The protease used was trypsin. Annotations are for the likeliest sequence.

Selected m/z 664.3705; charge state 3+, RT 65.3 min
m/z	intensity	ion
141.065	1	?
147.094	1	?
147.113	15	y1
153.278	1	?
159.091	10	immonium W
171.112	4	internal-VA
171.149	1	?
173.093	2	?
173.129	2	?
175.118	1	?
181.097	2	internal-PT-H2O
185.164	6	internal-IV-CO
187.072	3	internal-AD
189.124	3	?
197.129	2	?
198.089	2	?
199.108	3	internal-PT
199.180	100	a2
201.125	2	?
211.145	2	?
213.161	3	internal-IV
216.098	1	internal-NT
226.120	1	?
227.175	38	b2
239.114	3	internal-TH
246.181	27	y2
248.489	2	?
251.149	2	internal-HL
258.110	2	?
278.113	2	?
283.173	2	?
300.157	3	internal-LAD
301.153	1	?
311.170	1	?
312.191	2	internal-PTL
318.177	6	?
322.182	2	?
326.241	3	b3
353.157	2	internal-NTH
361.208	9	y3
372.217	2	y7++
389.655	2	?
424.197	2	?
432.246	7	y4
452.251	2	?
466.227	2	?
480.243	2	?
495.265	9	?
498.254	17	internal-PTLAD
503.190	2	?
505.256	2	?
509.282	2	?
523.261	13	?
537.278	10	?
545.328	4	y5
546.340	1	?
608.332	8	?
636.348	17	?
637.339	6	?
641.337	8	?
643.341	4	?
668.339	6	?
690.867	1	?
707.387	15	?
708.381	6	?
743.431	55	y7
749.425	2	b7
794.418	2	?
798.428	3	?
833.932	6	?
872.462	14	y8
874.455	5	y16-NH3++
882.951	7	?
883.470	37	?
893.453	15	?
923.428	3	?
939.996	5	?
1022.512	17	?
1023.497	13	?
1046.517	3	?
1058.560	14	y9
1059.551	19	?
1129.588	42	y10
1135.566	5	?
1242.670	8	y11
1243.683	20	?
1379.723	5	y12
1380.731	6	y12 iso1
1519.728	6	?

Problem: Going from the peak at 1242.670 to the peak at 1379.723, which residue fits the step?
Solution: For a gap of 137.053, the match is histidine (H), with residue mass 137.059.

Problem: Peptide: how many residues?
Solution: Residue count: 18.

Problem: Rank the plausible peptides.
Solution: IIVANTHLAWEPTLADVK (0.99)

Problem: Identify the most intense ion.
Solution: mz=199.180; ion=a2; description=the first 2 residues (II), charge 1+, minus CO

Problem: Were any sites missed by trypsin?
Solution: Count: 0.